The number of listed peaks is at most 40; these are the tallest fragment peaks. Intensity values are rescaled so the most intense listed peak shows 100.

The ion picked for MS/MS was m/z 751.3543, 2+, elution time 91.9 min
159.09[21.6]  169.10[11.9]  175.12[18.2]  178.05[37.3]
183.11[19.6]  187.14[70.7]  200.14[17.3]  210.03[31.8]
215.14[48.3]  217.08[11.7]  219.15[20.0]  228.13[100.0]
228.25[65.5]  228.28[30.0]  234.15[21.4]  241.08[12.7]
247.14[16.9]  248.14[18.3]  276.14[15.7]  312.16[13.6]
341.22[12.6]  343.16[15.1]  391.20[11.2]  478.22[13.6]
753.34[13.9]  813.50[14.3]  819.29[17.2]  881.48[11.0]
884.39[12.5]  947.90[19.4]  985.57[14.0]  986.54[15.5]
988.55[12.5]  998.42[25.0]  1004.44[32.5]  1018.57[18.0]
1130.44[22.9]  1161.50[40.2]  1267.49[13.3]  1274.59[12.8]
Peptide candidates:
1. INIYNMFQEDSK: 0.99
Chemical formula: C66H100N16O22S
Calculated monoisotopic mass: 1500.6919 Da
Precursor error: +1.4 ppm
Intensity explained: 30%
Bonds covered: 7 of 11
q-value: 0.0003
Annotation:
* 200.14 = a2
* 228.13 = b2
* 234.15 = y2
* 341.22 = b3
* 391.20 = int NIY
* 478.22 = y4
* 753.34 = y6
* 884.39 = y7
* 998.42 = y8
* 1161.50 = y9
* 1274.59 = y10

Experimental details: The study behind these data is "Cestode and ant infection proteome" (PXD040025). Biological source: Temnothorax nylanderi. Proteins were subjected to digestion with trypsin. The instrument was Q Exactive HF, and the fragmentation method was HCD.